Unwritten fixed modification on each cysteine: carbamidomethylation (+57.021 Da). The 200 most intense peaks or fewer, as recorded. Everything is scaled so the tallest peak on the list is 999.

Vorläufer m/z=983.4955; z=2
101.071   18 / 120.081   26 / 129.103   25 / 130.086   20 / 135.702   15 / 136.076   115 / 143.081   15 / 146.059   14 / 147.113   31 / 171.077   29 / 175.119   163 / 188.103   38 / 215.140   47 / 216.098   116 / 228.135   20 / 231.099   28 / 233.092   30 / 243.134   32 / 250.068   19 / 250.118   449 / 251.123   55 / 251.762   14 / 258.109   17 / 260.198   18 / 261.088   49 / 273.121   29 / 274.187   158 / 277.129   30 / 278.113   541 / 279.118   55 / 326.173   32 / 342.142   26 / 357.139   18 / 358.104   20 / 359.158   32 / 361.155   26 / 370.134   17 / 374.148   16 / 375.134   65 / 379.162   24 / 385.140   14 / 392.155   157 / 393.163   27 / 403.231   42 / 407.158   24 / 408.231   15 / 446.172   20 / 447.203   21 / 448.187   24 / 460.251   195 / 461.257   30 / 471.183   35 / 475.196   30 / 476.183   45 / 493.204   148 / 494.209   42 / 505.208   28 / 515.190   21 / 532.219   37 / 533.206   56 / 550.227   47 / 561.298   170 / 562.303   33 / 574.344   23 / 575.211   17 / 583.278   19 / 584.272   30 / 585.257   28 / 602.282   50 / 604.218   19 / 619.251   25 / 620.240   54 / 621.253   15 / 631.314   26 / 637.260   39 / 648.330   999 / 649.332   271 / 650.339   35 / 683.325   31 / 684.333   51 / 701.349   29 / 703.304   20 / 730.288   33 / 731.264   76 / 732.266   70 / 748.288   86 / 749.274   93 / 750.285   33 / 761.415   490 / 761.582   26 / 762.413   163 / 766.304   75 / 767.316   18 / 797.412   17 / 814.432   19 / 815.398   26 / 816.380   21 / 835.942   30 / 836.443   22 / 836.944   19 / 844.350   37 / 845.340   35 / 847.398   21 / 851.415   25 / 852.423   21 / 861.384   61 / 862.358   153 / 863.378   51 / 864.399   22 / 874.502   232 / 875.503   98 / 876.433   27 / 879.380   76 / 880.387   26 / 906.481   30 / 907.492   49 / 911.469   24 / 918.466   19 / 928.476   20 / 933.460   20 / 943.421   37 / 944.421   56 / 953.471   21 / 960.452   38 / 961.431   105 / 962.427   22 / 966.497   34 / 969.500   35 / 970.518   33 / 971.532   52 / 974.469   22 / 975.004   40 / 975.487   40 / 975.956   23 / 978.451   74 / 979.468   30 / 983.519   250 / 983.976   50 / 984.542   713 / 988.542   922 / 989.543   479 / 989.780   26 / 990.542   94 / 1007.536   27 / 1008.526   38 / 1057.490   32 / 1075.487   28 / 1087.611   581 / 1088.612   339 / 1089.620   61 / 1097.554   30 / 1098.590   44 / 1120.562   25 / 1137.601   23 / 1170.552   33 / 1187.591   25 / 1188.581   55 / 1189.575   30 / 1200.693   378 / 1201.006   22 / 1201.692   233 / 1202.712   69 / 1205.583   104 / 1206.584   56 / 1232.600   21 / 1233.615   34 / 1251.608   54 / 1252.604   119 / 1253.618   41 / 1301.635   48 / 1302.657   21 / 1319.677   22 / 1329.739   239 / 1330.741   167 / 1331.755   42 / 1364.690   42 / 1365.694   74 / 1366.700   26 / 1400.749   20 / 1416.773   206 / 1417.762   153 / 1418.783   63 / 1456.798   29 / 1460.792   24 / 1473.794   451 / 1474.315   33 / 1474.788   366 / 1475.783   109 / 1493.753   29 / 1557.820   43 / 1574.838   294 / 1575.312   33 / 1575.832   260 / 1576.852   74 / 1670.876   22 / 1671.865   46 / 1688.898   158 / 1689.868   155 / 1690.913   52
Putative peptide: NYNTGSELVNLISTGEVR - 0.99
Modifications: none; Molecular formula: C83H136N24O31; Intensity explained: 68%; Bonds covered: 16 of 17; Neutral mass: 1964.976 Da
Annotation:
m/z 136.076: imm(Y)
m/z 175.119: y1
m/z 188.103: int. NT-CO
m/z 216.098: int. NT
m/z 228.135: int. NL
m/z 250.118: a2
m/z 251.123: a2 isotope
m/z 261.088: b2-NH3
m/z 273.121: int. NTG
m/z 274.187: y2
m/z 278.113: b2
m/z 279.118: b2 isotope
m/z 374.148: b3-H2O
m/z 375.134: b3-NH3
m/z 379.162: int. YNT
m/z 392.155: b3
m/z 393.163: b3 isotope
m/z 403.231: y3
m/z 460.251: y4
m/z 461.257: y4 isotope
m/z 475.196: b4-H2O
m/z 493.204: b4
m/z 494.209: b4 isotope
m/z 532.219: b5-H2O
m/z 550.227: b5
m/z 561.298: y5
m/z 562.303: y5 isotope
m/z 619.251: b6-H2O
m/z 637.260: b6
m/z 648.330: y6
m/z 649.332: y6 isotope
m/z 650.339: y6 2nd isotope
m/z 748.288: b7-H2O
m/z 749.274: b7-NH3
m/z 761.415: y7
m/z 762.413: y7 isotope
m/z 766.304: b7
m/z 835.942: y16-H2O++
m/z 836.443: y16-H2O++ isotope
m/z 836.944: y16-H2O++ 2nd isotope
m/z 862.358: b8-NH3
m/z 874.502: y8
m/z 875.503: y8 isotope
m/z 879.380: b8
m/z 880.387: b8 isotope
m/z 961.431: b9-NH3
m/z 962.427: b9-NH3 isotope
m/z 978.451: b9
m/z 988.542: y9
m/z 989.543: y9 isotope
m/z 990.542: y9 2nd isotope
m/z 1087.611: y10
m/z 1088.612: y10 isotope
m/z 1089.620: y10 2nd isotope
m/z 1200.693: y11
m/z 1201.692: y11 isotope
m/z 1205.583: b11
m/z 1206.584: b11 isotope
m/z 1301.635: b12-NH3
m/z 1329.739: y12
m/z 1330.741: y12 isotope
m/z 1331.755: y12 2nd isotope
m/z 1416.773: y13
m/z 1473.794: y14
m/z 1474.788: y14 isotope
m/z 1475.783: y14 2nd isotope
m/z 1557.820: y15-NH3
m/z 1574.838: y15
m/z 1575.832: y15 isotope
m/z 1670.876: y16-H2O
m/z 1671.865: y16-NH3
Likely interfering peptide: ELTEQIDETGFQAGWIK (2+), giving y1 147.113, b2 243.134, y2 260.198, y8 906.481, y9 1007.536, y11 1251.608, y12 1364.690

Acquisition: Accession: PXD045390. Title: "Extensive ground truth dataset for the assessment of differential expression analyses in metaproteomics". Proteins were subjected to digestion with trypsin. MS/MS on Orbitrap Exploris 480, fragmentation by HCD.